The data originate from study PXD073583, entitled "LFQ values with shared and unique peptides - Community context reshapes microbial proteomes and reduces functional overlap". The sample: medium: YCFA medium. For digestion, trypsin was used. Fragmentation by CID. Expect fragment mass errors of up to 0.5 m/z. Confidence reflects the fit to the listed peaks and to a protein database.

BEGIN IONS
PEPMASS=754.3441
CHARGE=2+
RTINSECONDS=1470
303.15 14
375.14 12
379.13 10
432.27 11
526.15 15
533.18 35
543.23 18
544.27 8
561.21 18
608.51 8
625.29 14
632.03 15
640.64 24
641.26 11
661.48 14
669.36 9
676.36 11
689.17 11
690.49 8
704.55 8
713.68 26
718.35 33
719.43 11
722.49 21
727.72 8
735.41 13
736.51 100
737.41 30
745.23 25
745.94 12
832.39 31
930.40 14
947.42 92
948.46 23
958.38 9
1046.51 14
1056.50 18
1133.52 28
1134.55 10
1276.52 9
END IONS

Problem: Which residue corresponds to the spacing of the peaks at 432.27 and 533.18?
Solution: A difference of 100.91 is observed; it matches threonine (T), residue mass 101.05.

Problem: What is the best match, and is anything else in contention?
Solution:
1. GGIM(ox)SVDNGQTEAGR [0.99]

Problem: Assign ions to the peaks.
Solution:
y3	303.15
b4	375.14
y4	432.27
y5	533.18
b6-H2O	543.23
b6-H2O iso1	544.27
b6	561.21
y12^2	641.26
b7	676.36
y7	718.35
y7 iso1	719.43
p-H2O^2	745.23
y8	832.39
y9-NH3	930.40
y9	947.42
y9 iso1	948.46
b10-NH3	958.38
y10	1046.51
y11	1133.52
y11 iso1	1134.55
b13	1276.52